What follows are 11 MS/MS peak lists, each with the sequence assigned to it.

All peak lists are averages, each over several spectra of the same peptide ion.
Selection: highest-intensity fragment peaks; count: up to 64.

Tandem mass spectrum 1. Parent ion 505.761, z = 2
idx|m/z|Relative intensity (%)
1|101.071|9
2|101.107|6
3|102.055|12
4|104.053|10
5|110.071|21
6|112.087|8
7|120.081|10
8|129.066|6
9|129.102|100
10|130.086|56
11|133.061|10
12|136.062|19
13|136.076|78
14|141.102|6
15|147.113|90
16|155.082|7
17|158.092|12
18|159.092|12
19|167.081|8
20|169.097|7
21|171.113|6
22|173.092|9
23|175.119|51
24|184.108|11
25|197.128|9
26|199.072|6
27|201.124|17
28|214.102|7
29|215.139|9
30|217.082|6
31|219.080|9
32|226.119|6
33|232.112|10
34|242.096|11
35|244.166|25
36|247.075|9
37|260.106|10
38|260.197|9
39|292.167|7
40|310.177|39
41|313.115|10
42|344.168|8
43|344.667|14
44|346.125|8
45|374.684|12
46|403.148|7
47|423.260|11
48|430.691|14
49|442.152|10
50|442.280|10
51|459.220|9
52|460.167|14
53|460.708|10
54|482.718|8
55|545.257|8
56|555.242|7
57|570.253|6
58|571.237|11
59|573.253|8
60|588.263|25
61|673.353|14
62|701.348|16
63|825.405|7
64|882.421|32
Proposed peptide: KGGSEELYK
Confidence: 0.99
Peak labels: 147.11 y1, 310.18 y2, 423.26 y3, 825.41 y7, 882.42 y8, 459.22 b5, 588.26 b6, 701.35 b7, 129.10 y1-H2O, 130.09 y1-NH3, 292.17 y2-H2O, 169.10 b2-NH3, 226.12 b3-NH3, 570.25 b6-H2O, 571.24 b6-NH3, 101.11 a1, 673.35 a7, 346.13 int. SEE, 403.15 int. GSEE, 102.06 imm E, 136.08 imm Y

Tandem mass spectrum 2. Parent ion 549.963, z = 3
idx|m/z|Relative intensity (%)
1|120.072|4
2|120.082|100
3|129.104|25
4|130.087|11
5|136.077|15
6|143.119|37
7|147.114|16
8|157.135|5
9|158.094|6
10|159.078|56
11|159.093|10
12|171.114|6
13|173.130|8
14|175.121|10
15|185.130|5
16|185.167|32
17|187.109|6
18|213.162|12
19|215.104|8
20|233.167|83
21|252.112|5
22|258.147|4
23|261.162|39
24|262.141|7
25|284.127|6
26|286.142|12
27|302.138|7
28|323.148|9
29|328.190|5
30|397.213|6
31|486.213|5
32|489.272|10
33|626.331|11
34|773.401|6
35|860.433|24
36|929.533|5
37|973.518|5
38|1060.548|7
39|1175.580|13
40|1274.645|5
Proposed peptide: LFIVDSISFHNIDK
Confidence: 0.99
Peak labels: 147.11 y1, 262.14 y2, 489.27 y4, 626.33 y5, 773.40 y6, 860.43 y7, 973.52 y8, 1060.55 y9, 1175.58 y10, 1274.65 y11, 261.16 b2, 129.10 y1-H2O, 130.09 y1-NH3, 233.17 a2, 185.17 int. IV-CO, 187.11 int. VD-CO, 213.16 int. IV, 215.10 int. VD, 252.11 int. HN, 284.13 int. VDS-H2O, 302.14 int. VDS, 328.19 int. IVD, 486.21 int. SFHN, 120.08 imm F

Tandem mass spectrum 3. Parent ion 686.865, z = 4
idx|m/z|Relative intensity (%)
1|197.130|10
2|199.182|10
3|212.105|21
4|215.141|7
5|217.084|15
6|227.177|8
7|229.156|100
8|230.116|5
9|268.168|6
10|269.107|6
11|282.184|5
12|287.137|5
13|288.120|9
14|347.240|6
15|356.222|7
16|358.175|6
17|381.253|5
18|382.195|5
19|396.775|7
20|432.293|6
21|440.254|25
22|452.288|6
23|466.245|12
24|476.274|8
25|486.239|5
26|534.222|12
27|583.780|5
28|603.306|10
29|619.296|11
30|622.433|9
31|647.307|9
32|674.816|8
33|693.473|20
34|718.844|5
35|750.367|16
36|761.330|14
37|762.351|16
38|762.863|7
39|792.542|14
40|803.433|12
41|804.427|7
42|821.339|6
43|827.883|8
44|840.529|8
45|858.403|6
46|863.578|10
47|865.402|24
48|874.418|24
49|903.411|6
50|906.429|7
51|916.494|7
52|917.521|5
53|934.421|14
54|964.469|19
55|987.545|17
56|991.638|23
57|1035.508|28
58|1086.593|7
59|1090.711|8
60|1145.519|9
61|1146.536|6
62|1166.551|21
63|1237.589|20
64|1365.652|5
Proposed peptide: KLPLAVAVAAGVMSAQAMAVDFHGYAR
Confidence: 0.99
Peak labels: 466.25 y4, 603.31 y5, 750.37 y6, 865.40 y7, 964.47 y8, 1035.51 y9, 1166.55 y10, 583.78 y10(2+), 1237.59 y11, 619.30 y11(2+), 1365.65 y12, 718.84 y13(2+), 827.88 y15(2+), 622.43 b6, 693.47 b7, 347.24 b7(2+), 792.54 b8, 396.78 b8(2+), 863.58 b9, 432.29 b9(2+), 991.64 b11, 1090.71 b12, 674.82 y12-NH3(2+), 282.18 int. PLA, 287.14 int. SAQ, 358.18 int. SAQA, 381.25 int. PLAV, 452.29 int. PLAVA

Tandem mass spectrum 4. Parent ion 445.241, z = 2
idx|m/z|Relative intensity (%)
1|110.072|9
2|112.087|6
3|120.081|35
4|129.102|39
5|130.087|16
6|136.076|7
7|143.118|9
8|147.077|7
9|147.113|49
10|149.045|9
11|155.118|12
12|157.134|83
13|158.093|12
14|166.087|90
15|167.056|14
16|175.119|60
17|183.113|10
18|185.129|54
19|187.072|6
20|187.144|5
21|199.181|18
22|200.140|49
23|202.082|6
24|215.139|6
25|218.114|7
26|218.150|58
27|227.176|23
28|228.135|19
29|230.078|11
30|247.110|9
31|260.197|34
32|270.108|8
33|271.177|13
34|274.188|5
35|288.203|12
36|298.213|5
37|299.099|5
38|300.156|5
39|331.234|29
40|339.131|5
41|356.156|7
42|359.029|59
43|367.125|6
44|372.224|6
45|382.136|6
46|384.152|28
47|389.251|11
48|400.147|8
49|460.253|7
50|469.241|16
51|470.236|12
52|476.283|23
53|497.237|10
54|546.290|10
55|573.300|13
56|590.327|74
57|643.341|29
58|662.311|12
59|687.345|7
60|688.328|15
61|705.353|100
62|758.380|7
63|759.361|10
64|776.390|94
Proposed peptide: LADNSTLR
Confidence: 0.99
Peak labels: 175.12 y1, 288.20 y2, 389.25 y3, 476.28 y4, 590.33 y5, 705.35 y6, 776.39 y7, 185.13 b2, 300.16 b3, 158.09 y1-NH3, 271.18 y2-NH3, 372.22 y3-NH3, 573.30 y5-NH3, 687.35 y6-H2O, 688.33 y6-NH3, 758.38 y7-H2O, 759.36 y7-NH3, 157.13 a2, 187.07 int. AD, 187.14 int. TL-CO, 202.08 int. NS, 215.14 int. TL, 230.08 int. DN, 112.09 imm R-NH3

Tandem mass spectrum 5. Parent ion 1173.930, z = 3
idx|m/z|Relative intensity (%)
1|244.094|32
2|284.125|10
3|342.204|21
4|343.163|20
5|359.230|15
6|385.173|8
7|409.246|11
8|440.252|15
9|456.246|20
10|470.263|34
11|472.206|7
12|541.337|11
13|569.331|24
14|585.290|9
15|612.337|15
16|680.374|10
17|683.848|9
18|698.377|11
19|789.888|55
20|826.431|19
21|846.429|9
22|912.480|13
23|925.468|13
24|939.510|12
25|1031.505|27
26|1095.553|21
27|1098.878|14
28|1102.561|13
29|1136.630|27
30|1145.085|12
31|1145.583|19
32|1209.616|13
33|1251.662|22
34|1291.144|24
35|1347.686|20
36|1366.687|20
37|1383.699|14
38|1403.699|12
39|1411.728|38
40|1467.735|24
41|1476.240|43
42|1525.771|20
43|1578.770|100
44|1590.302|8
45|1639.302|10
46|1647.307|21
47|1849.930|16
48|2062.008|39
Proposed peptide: LIDQVEGALYEVKPDASIPDDDTELLRDYVK
Confidence: 0.99
Peak labels: 409.25 y3, 680.37 y5, 1136.63 y9, 1251.66 y10, 1366.69 y11, 683.85 y11(2+), 1578.77 y13, 789.89 y13(2+), 846.43 y14(2+), 1849.93 y16, 925.47 y16(2+), 2062.01 y18, 1031.51 y18(2+), 1095.55 y19(2+), 1145.09 y20(2+), 1209.62 y21(2+), 1291.14 y22(2+), 1347.69 y23(2+), 1411.73 y25(2+), 1476.24 y26(2+), 1525.77 y27(2+), 1647.31 y29(2+), 342.20 b3, 470.26 b4, 569.33 b5, 698.38 b6, 826.43 b8, 939.51 b9, 1467.74 y26-NH3(2+), 541.34 a5, 244.09 int. DQ, 284.13 int. PDA, 343.16 int. DQV, 440.25 int. VKPD, 456.25 int. IDQV, 472.21 int. DQVE, 1145.58 y20(2+) M+1

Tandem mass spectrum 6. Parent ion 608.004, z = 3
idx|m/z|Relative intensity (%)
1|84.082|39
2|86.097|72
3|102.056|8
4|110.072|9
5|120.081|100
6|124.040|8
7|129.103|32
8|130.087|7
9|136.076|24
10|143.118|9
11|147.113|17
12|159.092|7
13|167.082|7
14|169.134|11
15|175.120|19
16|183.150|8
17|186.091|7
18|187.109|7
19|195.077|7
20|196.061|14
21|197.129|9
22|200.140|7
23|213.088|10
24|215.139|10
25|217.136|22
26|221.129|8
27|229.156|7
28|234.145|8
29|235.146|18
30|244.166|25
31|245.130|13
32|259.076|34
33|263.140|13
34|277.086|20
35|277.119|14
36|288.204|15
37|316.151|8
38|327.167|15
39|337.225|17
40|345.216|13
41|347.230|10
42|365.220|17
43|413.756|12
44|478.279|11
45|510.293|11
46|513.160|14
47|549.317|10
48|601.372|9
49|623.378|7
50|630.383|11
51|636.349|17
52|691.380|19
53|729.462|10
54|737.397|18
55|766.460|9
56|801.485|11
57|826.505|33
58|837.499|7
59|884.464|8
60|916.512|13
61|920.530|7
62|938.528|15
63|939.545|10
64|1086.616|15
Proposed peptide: LARPGGTLATFTSAGFVR
Confidence: 0.90
Peak labels: 175.12 y1, 478.28 y4, 549.32 y5, 636.35 y6, 737.40 y7, 884.46 y8, 766.46 b8, 837.50 b9, 920.53 b10-H2O, 86.10 imm L/I, 120.08 imm F

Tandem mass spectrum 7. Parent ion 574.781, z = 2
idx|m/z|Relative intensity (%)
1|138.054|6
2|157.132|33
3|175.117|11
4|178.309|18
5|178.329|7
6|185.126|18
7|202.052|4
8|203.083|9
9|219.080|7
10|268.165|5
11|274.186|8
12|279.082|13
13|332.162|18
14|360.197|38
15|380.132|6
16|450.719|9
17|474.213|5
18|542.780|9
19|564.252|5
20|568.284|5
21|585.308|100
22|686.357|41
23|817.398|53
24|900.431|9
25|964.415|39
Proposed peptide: LAM(ox)MTPQNAR
Confidence: 0.99
Peak labels: 175.12 y1, 360.20 y3, 585.31 y5, 686.36 y6, 817.40 y7, 964.42 y8, 185.13 b2, 332.16 b3, 564.25 b5, 568.28 y5-NH3, 900.43 y8-CH4SO, 474.21 y8-NH3(2+), 268.17 b3-CH4SO, 157.13 a2, 542.78 precursor-CH4SO(2+), 219.08 int. AM(ox), 279.08 int. M(ox)M, 380.13 int. M(ox)MT

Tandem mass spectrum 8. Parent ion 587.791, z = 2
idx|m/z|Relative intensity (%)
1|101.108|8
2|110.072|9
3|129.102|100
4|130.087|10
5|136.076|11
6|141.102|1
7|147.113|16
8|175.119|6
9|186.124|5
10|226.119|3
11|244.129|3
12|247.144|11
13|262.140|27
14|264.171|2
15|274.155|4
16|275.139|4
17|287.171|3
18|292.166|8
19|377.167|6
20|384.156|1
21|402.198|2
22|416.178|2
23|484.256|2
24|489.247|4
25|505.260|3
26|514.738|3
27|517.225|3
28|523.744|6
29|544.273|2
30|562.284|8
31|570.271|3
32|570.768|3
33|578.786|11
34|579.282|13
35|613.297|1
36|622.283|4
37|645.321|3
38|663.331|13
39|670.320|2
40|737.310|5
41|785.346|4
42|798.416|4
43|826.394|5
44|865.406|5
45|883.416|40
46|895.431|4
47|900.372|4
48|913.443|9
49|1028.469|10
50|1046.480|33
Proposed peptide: KYGYTGKDDK
Confidence: 0.99
Peak labels: 147.11 y1, 262.14 y2, 377.17 y3, 505.26 y4, 562.28 y5, 663.33 y6, 826.39 y7, 883.42 y8, 1046.48 y9, 523.74 y9(2+), 292.17 b2, 613.30 b5, 670.32 b6, 798.42 b7, 913.44 b8, 1028.47 b9, 514.74 b9(2+), 129.10 y1-H2O, 130.09 y1-NH3, 244.13 y2-H2O, 544.27 y5-H2O, 645.32 y6-H2O, 865.41 y8-H2O, 274.16 b2-H2O, 275.14 b2-NH3, 895.43 b8-H2O, 101.11 a1, 264.17 a2, 578.79 precursor-H2O(2+), 579.28 precursor-NH3(2+), 186.12 int. GK, 287.17 int. TGK, 384.16 int. YGY, 402.20 int. TGKD, 416.18 int. GKDD, 136.08 imm Y

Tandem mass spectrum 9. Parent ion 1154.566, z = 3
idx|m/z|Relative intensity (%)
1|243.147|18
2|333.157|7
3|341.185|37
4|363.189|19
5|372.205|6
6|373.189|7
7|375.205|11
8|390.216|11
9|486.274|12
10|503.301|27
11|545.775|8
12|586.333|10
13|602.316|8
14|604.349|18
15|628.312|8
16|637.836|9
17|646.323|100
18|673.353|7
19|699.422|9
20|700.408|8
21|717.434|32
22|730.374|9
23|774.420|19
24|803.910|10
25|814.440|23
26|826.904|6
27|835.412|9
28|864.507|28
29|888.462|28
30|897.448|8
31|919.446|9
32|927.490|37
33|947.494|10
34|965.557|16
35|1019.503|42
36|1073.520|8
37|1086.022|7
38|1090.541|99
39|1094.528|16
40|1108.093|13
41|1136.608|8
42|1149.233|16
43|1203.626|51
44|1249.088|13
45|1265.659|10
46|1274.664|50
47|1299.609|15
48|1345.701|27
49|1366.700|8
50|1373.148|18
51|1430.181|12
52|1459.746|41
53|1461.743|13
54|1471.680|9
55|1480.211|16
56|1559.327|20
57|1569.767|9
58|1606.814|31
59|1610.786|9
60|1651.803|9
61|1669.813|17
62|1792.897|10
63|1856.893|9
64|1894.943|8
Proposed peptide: KNFITLFTGNETSDTWFNAAIAMNKPWSEK
Confidence: 0.99
Peak labels: 363.19 y3, 646.32 y5, 774.42 y6, 888.46 y7, 1019.50 y8, 1090.54 y9, 545.78 y9(2+), 1203.63 y10, 602.32 y10(2+), 1274.66 y11, 637.84 y11(2+), 1345.70 y12, 673.35 y12(2+), 1459.75 y13, 730.37 y13(2+), 1606.81 y14, 803.91 y14(2+), 1792.90 y15, 1249.09 y22(2+), 1299.61 y23(2+), 1373.15 y24(2+), 1480.21 y26(2+), 243.15 b2, 390.22 b3, 503.30 b4, 604.35 b5, 717.43 b6, 864.51 b7, 965.56 b8, 1136.61 b10, 1265.66 b11, 1366.70 b12, 1669.81 b15, 835.41 b15(2+), 1094.53 b19(2+), 628.31 y5-H2O, 1073.52 y9-NH3, 372.21 b3-H2O, 373.19 b3-NH3, 486.27 b4-NH3, 586.33 b5-H2O, 699.42 b6-H2O, 700.41 b6-NH3, 1651.80 b15-H2O, 826.90 b15-NH3(2+), 919.45 b16-H2O(2+), 1086.02 b19-NH3(2+), 333.16 int. FNA, 375.21 int. NFI

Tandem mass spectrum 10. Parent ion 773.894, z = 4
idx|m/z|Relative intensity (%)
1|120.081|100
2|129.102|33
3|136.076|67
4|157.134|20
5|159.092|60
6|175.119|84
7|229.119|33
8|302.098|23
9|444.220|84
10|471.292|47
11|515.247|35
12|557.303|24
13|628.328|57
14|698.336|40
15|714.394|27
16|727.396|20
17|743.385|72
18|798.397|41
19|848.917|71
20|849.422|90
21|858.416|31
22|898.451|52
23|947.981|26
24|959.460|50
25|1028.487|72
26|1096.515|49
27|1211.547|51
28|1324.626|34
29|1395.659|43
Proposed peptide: LDATNIVDADVAVVTSIALDHTDWLGPDR
Confidence: 0.99
Peak labels: 175.12 y1, 444.22 y4, 557.30 y5, 743.39 y6, 858.42 y7, 959.46 y8, 1096.52 y9, 1211.55 y10, 1324.63 y11, 1395.66 y12, 698.34 y12(2+), 798.40 y14(2+), 848.92 y15(2+), 898.45 y16(2+), 947.98 y17(2+), 229.12 b2, 515.25 b5, 628.33 b6, 727.40 b7, 1028.49 b10, 302.10 int. DAD, 159.09 imm W, 849.42 y15(2+) M+1

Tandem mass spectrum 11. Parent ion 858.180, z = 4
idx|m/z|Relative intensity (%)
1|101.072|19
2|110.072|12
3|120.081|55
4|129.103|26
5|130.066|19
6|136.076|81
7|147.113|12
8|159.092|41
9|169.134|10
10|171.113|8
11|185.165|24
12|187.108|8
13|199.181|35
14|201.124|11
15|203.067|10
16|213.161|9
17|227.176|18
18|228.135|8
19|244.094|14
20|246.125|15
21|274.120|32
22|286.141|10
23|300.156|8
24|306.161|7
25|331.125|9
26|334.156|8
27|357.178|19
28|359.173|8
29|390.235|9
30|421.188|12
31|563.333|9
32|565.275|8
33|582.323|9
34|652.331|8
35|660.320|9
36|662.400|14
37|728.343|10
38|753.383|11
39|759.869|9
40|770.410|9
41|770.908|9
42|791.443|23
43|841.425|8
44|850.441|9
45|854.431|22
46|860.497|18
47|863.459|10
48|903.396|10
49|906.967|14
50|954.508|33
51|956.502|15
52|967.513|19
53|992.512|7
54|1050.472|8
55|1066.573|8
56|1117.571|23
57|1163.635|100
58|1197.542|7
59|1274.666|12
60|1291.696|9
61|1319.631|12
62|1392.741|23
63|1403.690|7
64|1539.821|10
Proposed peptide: LIAQHVEYYSDQAVSWFTQPVLTTFDKDK
Confidence: 0.99
Peak labels: 147.11 y1, 390.24 y3, 652.33 y5, 753.38 y6, 854.43 y7, 967.51 y8, 1066.57 y9, 1163.64 y10, 582.32 y10(2+), 1291.70 y11, 1392.74 y12, 1539.82 y13, 770.41 y13(2+), 863.46 y14(2+), 906.97 y15(2+), 956.50 y16(2+), 227.18 b2, 563.33 b5, 662.40 b6, 791.44 b7, 954.51 b8, 1117.57 b9, 1319.63 b11, 660.32 b11(2+), 759.87 b13(2+), 129.10 y1-H2O, 187.11 y3-NH3(2+), 1274.67 y11-NH3, 199.18 a2, 171.11 int. AV, 185.17 int. VL-CO, 203.07 int. SD, 213.16 int. VL, 244.09 int. DQ, 246.13 int. SW-CO, 274.12 int. SW, 306.16 int. WF-CO, 331.13 int. SDQ, 334.16 int. WF, 421.19 int. SWF, 101.07 imm Q, 110.07 imm H, 120.08 imm F, 136.08 imm Y, 159.09 imm W, 770.91 y13(2+) M+1

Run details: The sample analysed here came from Escherichia coli. Fragmented using HCD.